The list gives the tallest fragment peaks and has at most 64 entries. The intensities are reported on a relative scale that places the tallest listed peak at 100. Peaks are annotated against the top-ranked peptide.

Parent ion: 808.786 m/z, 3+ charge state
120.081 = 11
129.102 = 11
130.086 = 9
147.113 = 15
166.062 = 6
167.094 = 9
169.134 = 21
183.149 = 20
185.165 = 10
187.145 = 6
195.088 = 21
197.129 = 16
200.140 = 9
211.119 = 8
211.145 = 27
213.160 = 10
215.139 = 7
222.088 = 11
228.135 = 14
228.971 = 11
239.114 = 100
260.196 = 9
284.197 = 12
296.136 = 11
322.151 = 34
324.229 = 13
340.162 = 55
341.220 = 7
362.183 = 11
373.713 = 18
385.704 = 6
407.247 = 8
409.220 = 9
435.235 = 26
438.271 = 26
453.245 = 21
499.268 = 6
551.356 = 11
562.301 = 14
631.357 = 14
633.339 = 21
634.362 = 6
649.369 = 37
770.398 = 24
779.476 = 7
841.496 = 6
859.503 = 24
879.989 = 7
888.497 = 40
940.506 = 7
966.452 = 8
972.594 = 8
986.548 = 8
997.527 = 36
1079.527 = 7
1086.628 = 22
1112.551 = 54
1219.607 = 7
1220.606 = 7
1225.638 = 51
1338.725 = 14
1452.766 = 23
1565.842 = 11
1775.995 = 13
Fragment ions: 147.113 [y1], 260.196 [y2], 562.301 [y5], 633.339 [y6], 770.398 [y7], 385.704 [y7^2], 940.506 [y9], 997.527 [y10], 499.268 [y10^2], 1112.551 [y11], 1225.638 [y12], 1338.725 [y13], 1452.766 [y14], 1565.842 [y15], 1775.995 [y17], 888.497 [y17^2], 986.548 [y19^2], 239.114 [b2], 340.162 [b3], 453.245 [b4], 649.369 [b6], 373.713 [b7^2], 859.503 [b8], 972.594 [b9], 1086.628 [b10], 129.102 [y1-H2O], 130.086 [y1-NH3], 879.989 [y17-NH3^2], 322.151 [b3-H2O], 435.235 [b4-H2O], 631.357 [b6-H2O], 841.496 [b8-H2O], 211.119 [a2], 169.134 [internal-PV-CO], 183.149 [internal-LP-CO], 187.145 [internal-TL-CO], 197.129 [internal-PV], 200.140 [internal-LN-CO], 211.145 [internal-LP], 215.139 [internal-TL], 228.135 [internal-LN], 324.229 [internal-PLL], 341.220 [internal-LLN], 438.271 [internal-PLLN], 551.356 [internal-PLLNI]
Candidates, best first: {"THTLPVPLLNILN[Deamidated]GGLHAGNMLK": "99%"}
PTMs: deamidation on N13
Chemical formula: C109H182N30O30S
Monoisotopic mass: 2423.3359 Da
Matched intensity: 84%
Bonds covered: 17 of 22
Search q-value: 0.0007
Observed mass: 2423.336 Da

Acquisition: Sample details: organism: Metallosphaera javensis; material: whole cells; treatment: none (host monoculture). Enzyme used for proteolysis: trypsin. Spectra were acquired by HCD fragmentation; the instrument was Orbitrap Exploris 480.